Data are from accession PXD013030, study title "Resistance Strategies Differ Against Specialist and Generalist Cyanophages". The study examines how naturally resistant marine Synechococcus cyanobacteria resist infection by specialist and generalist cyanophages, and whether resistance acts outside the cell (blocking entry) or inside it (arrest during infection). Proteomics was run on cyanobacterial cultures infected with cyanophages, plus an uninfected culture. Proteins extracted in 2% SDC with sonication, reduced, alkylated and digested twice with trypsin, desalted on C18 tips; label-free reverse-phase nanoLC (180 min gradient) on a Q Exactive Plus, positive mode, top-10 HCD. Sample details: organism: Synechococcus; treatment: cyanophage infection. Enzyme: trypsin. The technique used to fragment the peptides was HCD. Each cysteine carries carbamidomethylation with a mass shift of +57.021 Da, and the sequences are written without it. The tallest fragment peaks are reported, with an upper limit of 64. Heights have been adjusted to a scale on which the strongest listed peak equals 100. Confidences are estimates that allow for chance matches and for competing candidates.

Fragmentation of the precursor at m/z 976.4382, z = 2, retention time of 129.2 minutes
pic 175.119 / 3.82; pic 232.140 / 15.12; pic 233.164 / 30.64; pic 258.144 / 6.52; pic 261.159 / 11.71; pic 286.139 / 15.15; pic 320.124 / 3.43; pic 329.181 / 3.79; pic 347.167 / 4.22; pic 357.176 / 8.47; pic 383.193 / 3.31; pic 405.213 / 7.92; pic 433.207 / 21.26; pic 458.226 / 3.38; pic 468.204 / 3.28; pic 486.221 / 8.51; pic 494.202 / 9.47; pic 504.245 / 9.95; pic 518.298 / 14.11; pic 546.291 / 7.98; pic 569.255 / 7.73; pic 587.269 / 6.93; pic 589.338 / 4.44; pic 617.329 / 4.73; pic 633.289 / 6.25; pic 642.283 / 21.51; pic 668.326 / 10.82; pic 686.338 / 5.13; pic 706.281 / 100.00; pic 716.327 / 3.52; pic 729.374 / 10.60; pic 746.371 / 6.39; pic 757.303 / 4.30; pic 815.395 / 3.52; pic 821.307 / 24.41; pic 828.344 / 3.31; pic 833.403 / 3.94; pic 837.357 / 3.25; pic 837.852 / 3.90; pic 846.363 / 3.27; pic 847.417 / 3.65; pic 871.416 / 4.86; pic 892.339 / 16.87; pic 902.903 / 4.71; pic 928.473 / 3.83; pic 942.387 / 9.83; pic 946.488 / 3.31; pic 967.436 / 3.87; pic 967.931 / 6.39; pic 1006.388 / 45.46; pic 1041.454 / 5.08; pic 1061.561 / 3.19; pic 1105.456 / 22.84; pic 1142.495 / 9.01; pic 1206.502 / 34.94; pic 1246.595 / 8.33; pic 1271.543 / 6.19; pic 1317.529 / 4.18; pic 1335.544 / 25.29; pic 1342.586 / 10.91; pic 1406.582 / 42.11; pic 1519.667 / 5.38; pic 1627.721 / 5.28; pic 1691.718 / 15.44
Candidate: FIN[+0.9840]GIAETVNADPDM[+15.9949]DGR
Probability: 98%
PTMs: deamidation on N3 and oxidation on M15 | Elemental formula: C81H126N22O32S | Calculated mass: 1950.8629 Da | Precursor error: -0.6 ppm | Explained intensity: 83% | Order not fixed by the main ion series: N3-G4, P13-D14
Matched peaks:
pic 175.119 / 3.82 "y1"; pic 232.140 / 15.12 "y2"; pic 233.164 / 30.64 "a2"; pic 258.144 / 6.52 "n/a"; pic 261.159 / 11.71 "b2"; pic 286.139 / 15.15 "IN[+0.9840]G internal"; pic 320.124 / 3.43 "n/a"; pic 329.181 / 3.79 "n/a"; pic 347.167 / 4.22 "y3"; pic 357.176 / 8.47 "N[+0.9840]GIA internal"; pic 383.193 / 3.31 "n/a"; pic 405.213 / 7.92 "a4"; pic 433.207 / 21.26 "b4"; pic 458.226 / 3.38 "n/a"; pic 468.204 / 3.28 "n/a"; pic 486.221 / 8.51 "n/a"; pic 494.202 / 9.47 "y4"; pic 504.245 / 9.95 "n/a"; pic 518.298 / 14.11 "a5"; pic 546.291 / 7.98 "b5"; pic 569.255 / 7.73 "n/a"; pic 587.269 / 6.93 "n/a"; pic 589.338 / 4.44 "a6"; pic 617.329 / 4.73 "b6"; pic 633.289 / 6.25 "n/a"; pic 642.283 / 21.51 "y6-64"; pic 668.326 / 10.82 "n/a"; pic 686.338 / 5.13 "n/a"; pic 706.281 / 100.00 "y6"; pic 716.327 / 3.52 "n/a"; pic 729.374 / 10.60 "n/a"; pic 746.371 / 6.39 "b7"; pic 757.303 / 4.30 "n/a"; pic 815.395 / 3.52 "n/a"; pic 821.307 / 24.41 "y7"; pic 828.344 / 3.31 "y8-64"; pic 833.403 / 3.94 "n/a"; pic 837.357 / 3.25 "y16-18(2+)"; pic 837.852 / 3.90 "y16-17(2+)"; pic 846.363 / 3.27 "y16(2+)"; pic 847.417 / 3.65 "b8"; pic 871.416 / 4.86 "n/a"; pic 892.339 / 16.87 "y8"; pic 902.903 / 4.71 "y17(2+)"; pic 928.473 / 3.83 "b9-18"; pic 942.387 / 9.83 "y9-64"; pic 946.488 / 3.31 "b9"; pic 967.436 / 3.87 "precursor-18(2+)"; pic 967.931 / 6.39 "precursor-17(2+)"; pic 1006.388 / 45.46 "y9"; pic 1041.454 / 5.08 "y10-64"; pic 1061.561 / 3.19 "n/a"; pic 1105.456 / 22.84 "y10"; pic 1142.495 / 9.01 "n/a"; pic 1206.502 / 34.94 "y11"; pic 1246.595 / 8.33 "b12"; pic 1271.543 / 6.19 "y12-64"; pic 1317.529 / 4.18 "y12-18"; pic 1335.544 / 25.29 "y12"; pic 1342.586 / 10.91 "y13-64"; pic 1406.582 / 42.11 "y13"; pic 1519.667 / 5.38 "y14"; pic 1627.721 / 5.28 "y16-64"; pic 1691.718 / 15.44 "y16"